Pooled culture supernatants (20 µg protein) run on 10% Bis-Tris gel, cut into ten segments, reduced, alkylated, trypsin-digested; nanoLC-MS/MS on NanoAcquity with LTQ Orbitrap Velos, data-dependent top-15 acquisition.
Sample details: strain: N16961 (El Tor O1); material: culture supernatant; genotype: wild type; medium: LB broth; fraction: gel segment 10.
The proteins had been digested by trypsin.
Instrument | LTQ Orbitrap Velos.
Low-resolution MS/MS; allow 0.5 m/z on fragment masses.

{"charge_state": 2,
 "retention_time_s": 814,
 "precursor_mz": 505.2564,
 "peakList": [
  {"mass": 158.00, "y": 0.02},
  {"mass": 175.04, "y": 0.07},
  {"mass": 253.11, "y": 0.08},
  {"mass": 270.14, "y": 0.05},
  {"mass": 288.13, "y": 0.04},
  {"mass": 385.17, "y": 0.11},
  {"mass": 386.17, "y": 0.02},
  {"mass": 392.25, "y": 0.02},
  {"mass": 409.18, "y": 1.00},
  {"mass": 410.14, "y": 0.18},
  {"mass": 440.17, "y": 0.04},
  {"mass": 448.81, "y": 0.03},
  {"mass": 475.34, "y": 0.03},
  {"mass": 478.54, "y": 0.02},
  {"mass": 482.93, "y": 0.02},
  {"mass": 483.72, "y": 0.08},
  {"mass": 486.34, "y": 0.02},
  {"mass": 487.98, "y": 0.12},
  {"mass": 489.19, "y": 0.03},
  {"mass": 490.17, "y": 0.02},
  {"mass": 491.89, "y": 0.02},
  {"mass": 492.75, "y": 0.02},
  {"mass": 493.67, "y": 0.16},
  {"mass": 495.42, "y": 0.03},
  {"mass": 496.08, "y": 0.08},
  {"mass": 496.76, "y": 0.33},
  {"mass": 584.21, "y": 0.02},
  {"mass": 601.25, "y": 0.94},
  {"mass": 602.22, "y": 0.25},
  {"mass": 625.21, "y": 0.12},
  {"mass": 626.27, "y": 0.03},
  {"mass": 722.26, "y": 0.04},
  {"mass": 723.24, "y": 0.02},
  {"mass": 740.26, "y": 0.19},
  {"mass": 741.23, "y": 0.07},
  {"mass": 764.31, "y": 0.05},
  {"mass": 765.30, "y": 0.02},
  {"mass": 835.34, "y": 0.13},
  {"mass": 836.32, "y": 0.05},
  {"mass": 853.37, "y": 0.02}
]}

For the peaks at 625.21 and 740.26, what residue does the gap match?
The spacing of 115.05 matches aspartate (D), whose residue mass is 115.03.

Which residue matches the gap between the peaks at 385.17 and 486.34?
The gap is 101.17, which matches threonine (T), residue mass 101.05.

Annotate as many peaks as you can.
[(175.04, "y1"), (409.18, "y3"), (625.21, "y5"), (740.26, "y6"), (448.81, "y7^2+"), (270.14, "b2"), (385.17, "b3"), (486.34, "b4"), (601.25, "b5"), (764.31, "b6"), (835.34, "b7"), (722.26, "y6-18"), (253.11, "b2-17"), (584.21, "b5-17"), (496.08, "p-18^2+"), (386.17, "b3 13C"), (410.14, "y3 13C"), (602.22, "b5 13C"), (626.27, "y5 13C"), (741.23, "y6 13C"), (765.30, "b6 13C"), (836.32, "b7 13C")]

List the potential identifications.
IRDTDYAR (secure)

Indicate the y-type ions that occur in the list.
y1, y3, y5, y6 and y7.

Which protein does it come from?
Flagellin B (flaB, P0C6C4), residues 335 to 342.

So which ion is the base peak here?
The peak at m/z 409.18 is y3: the last 3 residues (YAR), charge 1+.

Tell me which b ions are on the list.
b2, b3, b4, b5, b6 and b7.